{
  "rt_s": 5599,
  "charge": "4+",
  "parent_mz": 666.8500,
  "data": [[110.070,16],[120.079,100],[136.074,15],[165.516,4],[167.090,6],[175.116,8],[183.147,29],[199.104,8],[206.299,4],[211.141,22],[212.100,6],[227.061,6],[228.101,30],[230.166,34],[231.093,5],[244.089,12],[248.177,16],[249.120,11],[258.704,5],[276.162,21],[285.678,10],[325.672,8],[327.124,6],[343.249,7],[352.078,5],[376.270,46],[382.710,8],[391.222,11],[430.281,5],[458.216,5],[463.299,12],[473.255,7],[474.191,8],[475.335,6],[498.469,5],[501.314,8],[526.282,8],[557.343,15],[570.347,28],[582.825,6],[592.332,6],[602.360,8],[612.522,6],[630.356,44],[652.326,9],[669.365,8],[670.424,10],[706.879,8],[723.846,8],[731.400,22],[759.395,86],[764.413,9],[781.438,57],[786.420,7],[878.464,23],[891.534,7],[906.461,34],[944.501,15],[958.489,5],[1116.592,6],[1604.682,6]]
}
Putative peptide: (+229.16)-LGTEEFPLIDQTFYPNH(+57.02)K(+229.16)
ID confidence: fairly high, 90%
Molecular formula: C118[13C]8H188N26[15N]2O35
Calculated mass: 2663.4001 Da
Error: -10.9 ppm
Matched intensity: 72%
Cleavages seen: 10 of 17
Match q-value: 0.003
From protein: Synapsin-1 (Syn1, O88935)
Protein positions: 239-256
Protein's organism: Mus musculus
Marked peaks: 110.070 [imm H] | 120.079 [imm F] | 136.074 [imm Y] | 183.147 [PL-28 internal] | 211.141 [PL internal] | 212.100 [PN internal] | 230.166 [intact tag] | 231.093 [TE internal] | 244.089 [DQ internal] | 249.120 [TF internal] | 285.678 [y2^2] | 343.249 [b1] | 376.270 [y1] | 382.710 [y4-17^2] | 391.222 [y4^2] | 458.216 [IDQT internal] | 501.314 [b3] | 570.347 [y2] | 602.360 [a4] | 630.356 [b4] | 652.326 [y8-17^2] | 731.400 [a5] | 759.395 [b5] | 764.413 [y4-17] | 781.438 [y4] | 878.464 [a6] | 906.461 [b6] | 944.501 [y5] | 1116.592 [b8]

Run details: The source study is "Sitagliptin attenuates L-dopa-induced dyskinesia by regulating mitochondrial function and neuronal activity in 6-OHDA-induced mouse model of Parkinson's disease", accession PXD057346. Sample: Mus musculus. Sample details: run type: fraction series; material: striatum; mixed conditions: vehicle + L-dopa and sitagliptin + L-dopa; fraction: fraction 05. Protease: trypsin. Run on Orbitrap Exploris 240, fragmented with HCD.